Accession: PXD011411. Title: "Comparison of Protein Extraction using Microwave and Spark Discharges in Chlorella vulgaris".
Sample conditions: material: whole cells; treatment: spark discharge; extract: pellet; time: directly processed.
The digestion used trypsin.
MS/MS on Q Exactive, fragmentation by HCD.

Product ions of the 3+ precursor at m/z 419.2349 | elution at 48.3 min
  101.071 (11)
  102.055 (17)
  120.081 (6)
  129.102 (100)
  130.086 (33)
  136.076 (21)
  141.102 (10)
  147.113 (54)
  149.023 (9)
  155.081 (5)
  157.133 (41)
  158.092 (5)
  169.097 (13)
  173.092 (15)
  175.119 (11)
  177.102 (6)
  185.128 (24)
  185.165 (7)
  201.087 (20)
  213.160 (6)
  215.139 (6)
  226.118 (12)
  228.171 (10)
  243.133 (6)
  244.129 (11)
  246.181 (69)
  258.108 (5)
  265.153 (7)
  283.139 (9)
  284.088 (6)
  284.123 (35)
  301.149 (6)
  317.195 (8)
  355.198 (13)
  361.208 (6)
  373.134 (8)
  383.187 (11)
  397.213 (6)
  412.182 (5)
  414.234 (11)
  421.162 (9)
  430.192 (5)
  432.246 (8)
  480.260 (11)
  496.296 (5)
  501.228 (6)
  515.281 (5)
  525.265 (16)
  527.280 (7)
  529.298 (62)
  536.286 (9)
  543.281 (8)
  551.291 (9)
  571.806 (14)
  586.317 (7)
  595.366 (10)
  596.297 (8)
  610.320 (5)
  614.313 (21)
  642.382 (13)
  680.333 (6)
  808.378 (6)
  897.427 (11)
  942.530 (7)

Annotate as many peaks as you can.
147.113 [y1]; 246.181 [y2]; 361.208 [y3]; 432.246 [y4]; 529.298 [y5]; 265.153 [y5++]; 642.382 [y6]; 942.530 [y9]; 536.286 [y10++]; 571.806 [y11++]; 185.128 [b2]; 614.313 [b6]; 129.102 [y1-H2O]; 130.086 [y1-NH3]; 228.171 [y2-H2O]; 414.234 [y4-H2O]; 527.280 [y10-H2O++]; 596.297 [b6-H2O]; 355.198 [b7-H2O++]; 157.133 [a2]; 586.317 [a6]; 141.102 [int(PA-CO)]; 169.097 [int(PA)]; 173.092 [int(AE-CO)]; 201.087 [int(AE)]; 244.129 [int(DK)]; 258.108 [int(AEG)]; 284.123 [int(PAD)]; 301.149 [int(GDK)]; 373.134 [int(AEGD)]; 430.192 [int(EGDK)]; 102.055 [immonium E]

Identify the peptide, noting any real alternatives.
1) IAEGDKLPADVK [0.99]

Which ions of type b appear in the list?
b2 and b6.

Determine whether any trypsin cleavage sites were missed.
1, namely after K6.